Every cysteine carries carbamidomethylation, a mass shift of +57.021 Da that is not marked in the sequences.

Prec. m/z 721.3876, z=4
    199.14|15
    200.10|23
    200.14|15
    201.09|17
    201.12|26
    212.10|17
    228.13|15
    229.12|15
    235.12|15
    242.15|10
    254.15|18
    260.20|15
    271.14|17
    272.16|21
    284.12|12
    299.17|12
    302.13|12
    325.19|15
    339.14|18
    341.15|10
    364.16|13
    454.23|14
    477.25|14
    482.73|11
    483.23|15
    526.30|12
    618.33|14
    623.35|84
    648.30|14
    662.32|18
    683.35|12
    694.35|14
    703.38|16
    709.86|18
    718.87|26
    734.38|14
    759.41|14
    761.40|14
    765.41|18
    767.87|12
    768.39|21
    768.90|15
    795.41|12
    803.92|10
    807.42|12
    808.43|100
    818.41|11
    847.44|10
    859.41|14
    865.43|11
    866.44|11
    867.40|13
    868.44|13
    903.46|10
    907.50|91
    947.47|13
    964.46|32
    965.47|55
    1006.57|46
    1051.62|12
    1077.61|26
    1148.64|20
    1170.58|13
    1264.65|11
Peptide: IGTAEVESALVSHAAVAQAAVVGQPHEIK
Confidence in the match: 0.90
Modified residues: none
Chemical formula: C126H208N36O41
Precursor mass error: -2.9 ppm
Backbone bonds with an ion: 13 of 28
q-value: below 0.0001
Protein match: Acetyl-coenzyme A synthetase (PHATRDRAFT_22974, B7G9F0)
Protein positions: 550-578
Organism: Phaeodactylum tricornutum
Neutral mass: 2881.521 Da
Labelled peaks:
199.14	internal VV
200.10	internal AQ
201.09	internal AE
201.12	internal EV-CO
229.12	internal EV
242.15	internal AAV
254.15	b3-H2O
260.20	y2
271.14	internal AQA
272.16	b3
299.17	internal VAQ
325.19	b4-H2O
364.16	internal PHE
454.23	b5-H2O
477.25	internal PHEI
526.30	y4
623.35	y5
683.35	b14++
709.86	b15-H2O++
718.87	b15++
734.38	y6-NH3
759.41	b16-H2O++
803.92	b17++
808.43	y7
847.44	y25+++
903.46	b19++
907.50	y8
1006.57	y9
1077.61	y10
1148.64	y11

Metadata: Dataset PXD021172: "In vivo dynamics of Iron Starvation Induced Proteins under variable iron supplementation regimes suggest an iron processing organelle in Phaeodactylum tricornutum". Source organism: Phaeodactylum tricornutum. Conditions of this sample: material: cells. Digestion protease: trypsin. MS used: Q Exactive Plus.